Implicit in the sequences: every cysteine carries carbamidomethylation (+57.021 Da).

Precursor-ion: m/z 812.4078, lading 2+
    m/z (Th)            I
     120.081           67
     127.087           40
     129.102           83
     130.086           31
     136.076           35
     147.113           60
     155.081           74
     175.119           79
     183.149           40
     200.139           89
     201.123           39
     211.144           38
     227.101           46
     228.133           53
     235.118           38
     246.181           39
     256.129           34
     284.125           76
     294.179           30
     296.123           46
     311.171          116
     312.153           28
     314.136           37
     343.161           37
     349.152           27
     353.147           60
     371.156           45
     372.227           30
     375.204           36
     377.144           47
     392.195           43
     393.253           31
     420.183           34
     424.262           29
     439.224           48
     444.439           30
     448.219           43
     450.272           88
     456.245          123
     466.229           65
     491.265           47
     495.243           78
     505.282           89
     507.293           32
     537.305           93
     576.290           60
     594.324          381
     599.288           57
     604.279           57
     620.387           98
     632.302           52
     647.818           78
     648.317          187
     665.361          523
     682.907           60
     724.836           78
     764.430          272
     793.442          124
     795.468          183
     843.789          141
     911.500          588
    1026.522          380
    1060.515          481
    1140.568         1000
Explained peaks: y1 +K at 147.113, y2 +V at 246.181, y3 +F at 393.253, y4 +G at 450.272, y5 +S at 537.305, y6 +G at 594.324, y7 +A at 665.361, y8 +V at 764.430, y9 +F at 911.500, y10 +D at 1026.522, y11 +N at 1140.568, b2 +GP at 155.081, b3 +E at 284.125, b4 +S at 371.156, y1-H2O at 129.102, y1-NH3 at 130.086, b4-H2O at 353.147, b5-H2O at 466.229, a2 at 127.087, a3 at 256.129, a4 at 343.161, int. LN-CO at 200.139, int. SL at 201.123, int. PE at 227.101, int. LN at 228.133, int. PES-H2O at 296.123, int. PES at 314.136, int. GSGF at 349.152, int. FVAG at 375.204, int. NDF at 377.144, F immonium at 120.081
Matches:
1. GPESLNDFVAGSGFVK (very high, 99%)
Modifications: none
Precursor error: +4.3 ppm
Backbone bonds with an ion: 14 of 15
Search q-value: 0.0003
Order not shown by the fragments: G1-P2

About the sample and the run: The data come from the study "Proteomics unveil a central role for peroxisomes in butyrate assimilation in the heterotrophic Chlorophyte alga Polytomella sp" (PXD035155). Material from Polytomella sp. SAG 198.80 was analysed. Conditions of this sample: strain: SAG 198.80; material: cells; medium: HBP medium with butyrate (1 gC/L); time: exponential growth phase. The digestion used trypsin. Instrument | Q Exactive HF.